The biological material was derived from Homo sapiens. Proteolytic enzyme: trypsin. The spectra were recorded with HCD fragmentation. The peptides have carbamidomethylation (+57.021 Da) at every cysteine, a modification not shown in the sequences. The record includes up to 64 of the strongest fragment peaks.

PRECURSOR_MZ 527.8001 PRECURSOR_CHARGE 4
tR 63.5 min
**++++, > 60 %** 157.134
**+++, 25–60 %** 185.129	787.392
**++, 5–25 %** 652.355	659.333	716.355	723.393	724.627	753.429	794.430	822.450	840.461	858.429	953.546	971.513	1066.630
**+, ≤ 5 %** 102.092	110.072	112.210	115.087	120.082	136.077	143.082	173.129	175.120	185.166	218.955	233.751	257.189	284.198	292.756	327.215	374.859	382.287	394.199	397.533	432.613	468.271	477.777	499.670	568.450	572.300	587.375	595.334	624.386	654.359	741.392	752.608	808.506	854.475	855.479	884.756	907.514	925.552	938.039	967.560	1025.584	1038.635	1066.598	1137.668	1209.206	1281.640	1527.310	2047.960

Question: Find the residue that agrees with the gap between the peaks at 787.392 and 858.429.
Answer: gap=71.037; residue=alanine (A); residue mass=71.037

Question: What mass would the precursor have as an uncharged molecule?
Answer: It is 2107.171 Da, since (m/z − 1.00728) × 4 gives that value.

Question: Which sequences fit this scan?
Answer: ALVARPSLESLLAAGSHM(+15.99)LR 0.99

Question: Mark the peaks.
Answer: 110.072 Imm-H; 115.087 internal AA-28; 143.082 internal AA; 157.134 a2; 175.120 y1; 185.129 b2; 284.198 b3; 327.215 internal VAR; 394.199 y7^2+; 572.300 y4; 595.334 y5-64; 652.355 y6-64; 659.333 y5; 716.355 y6; 723.393 y7-64; 787.392 y7; 794.430 y8-64; 808.506 b8; 858.429 y8; 907.514 y9-64; 971.513 y9; 1137.668 b11

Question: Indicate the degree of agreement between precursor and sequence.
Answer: The theoretical value, m/z 527.7966, yields a relative error of +6.7 ppm.

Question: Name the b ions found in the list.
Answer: b2, b3, b8 and b11.

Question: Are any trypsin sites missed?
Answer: Zero missed sites.

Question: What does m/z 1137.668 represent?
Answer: The identity of the m/z 1137.668 peak is b11: the first 11 residues (ALVARPSLESL), charge 1+.